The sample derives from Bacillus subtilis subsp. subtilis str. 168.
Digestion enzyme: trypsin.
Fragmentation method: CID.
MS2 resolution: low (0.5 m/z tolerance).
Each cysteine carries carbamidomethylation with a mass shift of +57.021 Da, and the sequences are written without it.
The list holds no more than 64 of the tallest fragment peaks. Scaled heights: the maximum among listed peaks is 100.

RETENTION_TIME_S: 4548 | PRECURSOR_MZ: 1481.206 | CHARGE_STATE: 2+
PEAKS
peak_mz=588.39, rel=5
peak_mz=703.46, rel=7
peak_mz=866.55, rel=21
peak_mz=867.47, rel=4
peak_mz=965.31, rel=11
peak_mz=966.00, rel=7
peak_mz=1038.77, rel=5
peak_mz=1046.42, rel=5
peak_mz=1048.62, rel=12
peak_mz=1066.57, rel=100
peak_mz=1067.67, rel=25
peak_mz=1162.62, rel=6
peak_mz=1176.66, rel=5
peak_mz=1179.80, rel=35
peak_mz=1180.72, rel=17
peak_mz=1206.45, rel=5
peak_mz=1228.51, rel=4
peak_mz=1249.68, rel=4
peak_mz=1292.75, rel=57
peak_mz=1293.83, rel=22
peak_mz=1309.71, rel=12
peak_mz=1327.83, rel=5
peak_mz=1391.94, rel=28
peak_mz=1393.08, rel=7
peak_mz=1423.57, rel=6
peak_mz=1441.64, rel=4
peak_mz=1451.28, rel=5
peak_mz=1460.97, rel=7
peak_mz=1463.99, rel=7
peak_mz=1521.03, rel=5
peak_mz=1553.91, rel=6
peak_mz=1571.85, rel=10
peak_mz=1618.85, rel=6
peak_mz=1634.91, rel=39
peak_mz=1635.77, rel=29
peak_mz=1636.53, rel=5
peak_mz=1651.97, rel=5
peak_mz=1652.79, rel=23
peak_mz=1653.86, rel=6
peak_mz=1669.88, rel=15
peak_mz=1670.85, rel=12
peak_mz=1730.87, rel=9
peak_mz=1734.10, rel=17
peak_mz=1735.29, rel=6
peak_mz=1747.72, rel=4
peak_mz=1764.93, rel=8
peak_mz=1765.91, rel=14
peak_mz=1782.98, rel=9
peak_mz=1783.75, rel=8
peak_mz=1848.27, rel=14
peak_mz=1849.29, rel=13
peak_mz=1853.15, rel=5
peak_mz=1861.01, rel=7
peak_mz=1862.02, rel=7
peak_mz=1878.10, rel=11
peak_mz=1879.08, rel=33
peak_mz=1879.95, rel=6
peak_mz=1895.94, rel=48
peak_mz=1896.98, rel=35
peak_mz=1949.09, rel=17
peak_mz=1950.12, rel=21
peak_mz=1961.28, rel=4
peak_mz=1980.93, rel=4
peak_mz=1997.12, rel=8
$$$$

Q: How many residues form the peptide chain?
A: A total of 26 residues.

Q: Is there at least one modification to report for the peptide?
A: Negative.

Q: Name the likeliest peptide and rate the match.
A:
#1 FNFSDDSAETNVNEVLITVYDALQEK | very high, 99%

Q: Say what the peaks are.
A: 588.39 (y5), 703.46 (y6), 866.55 (y7), 965.31 (y8), 1048.62 (y9-H2O), 1066.57 (y9), 1067.67 (y9 13C), 1162.62 (y10-NH3), 1179.80 (y10), 1180.72 (y10 13C), 1228.51 (b11), 1292.75 (y11), 1293.83 (y11 13C), 1309.71 (b12-H2O), 1327.83 (b12), 1391.94 (y12), 1393.08 (y12 13C), 1423.57 (b13-H2O), 1441.64 (b13), 1521.03 (y13), 1634.91 (y14), 1635.77 (y14 13C), 1651.97 (b15-H2O), 1652.79 (b15-NH3), 1653.86 (b15-NH3 13C), 1669.88 (b15), 1670.85 (b15 13C), 1734.10 (y15), 1735.29 (y15 13C), 1764.93 (b16-H2O), 1765.91 (b16-NH3), 1782.98 (b16), 1848.27 (y16), 1849.29 (y16 13C), 1878.10 (b17-H2O), 1879.08 (b17-NH3), 1879.95 (b17-NH3 13C), 1895.94 (b17), 1896.98 (b17 13C), 1949.09 (y17), 1950.12 (y17 13C), 1997.12 (b18)

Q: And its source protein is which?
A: UPF0297 protein YrzL (yrzL, Q7WY61), residues 10 to 35.

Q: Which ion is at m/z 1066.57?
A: You are looking at y9 at m/z 1066.57, which corresponds to the last 9 residues (TVYDALQEK), charge 1+.

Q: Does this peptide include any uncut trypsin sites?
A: Missed cleavages: none.